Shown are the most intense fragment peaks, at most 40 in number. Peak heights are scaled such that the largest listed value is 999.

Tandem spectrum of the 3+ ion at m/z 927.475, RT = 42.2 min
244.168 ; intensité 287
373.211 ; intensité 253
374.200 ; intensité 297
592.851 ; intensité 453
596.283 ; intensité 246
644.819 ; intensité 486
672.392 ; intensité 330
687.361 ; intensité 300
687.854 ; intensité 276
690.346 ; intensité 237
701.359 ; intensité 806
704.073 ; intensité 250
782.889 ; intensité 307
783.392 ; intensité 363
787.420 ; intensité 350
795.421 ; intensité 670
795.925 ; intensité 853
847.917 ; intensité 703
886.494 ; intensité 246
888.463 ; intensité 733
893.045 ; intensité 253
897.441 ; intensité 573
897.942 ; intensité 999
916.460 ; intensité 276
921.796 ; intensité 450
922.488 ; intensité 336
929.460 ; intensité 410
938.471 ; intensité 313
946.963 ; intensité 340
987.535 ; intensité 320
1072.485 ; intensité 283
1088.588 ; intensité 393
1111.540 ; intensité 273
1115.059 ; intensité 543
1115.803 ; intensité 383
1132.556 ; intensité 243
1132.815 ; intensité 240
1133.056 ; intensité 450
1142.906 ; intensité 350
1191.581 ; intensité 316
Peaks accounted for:
- y2, 244.168
- y3, 373.211
- y6, 672.392
- y8, 888.463
- y9, 987.535
- y10, 1088.588
- y12(2+), 690.346
- y14(2+), 795.421
- b11, 1191.581
- b11(2+), 596.283
- b12(2+), 644.819
- b13(2+), 701.359
- b14(2+), 782.889
- b16(2+), 897.441
- b17(2+), 946.963
- b20(2+), 1111.540
- b9-NH3, 916.460
- b17-NH3(2+), 938.471
- p-NH3(3+), 921.796
- b14(2+) isotope, 783.392
- y14(2+) isotope, 795.925
- b16(2+) isotope, 897.942
Interpretation: GPVHINAPFEEPLYQTVSELSVEPK
Confidence: good, 90%
Close rivals: n/a
Modified residues: none | Calculated monoisotopic mass: 2779.4069 Da | Intensity explained: 61% | Backbone bonds with an ion: 11 of 24 | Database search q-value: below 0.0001

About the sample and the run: Species of origin: Flavobacterium sp. F52. Recorded for this sample: strain: DSM2064 (UW101); material: whole cells; medium: minimal A medium with xyloglucan. Protease: trypsin. Recorded on Orbitrap Fusion.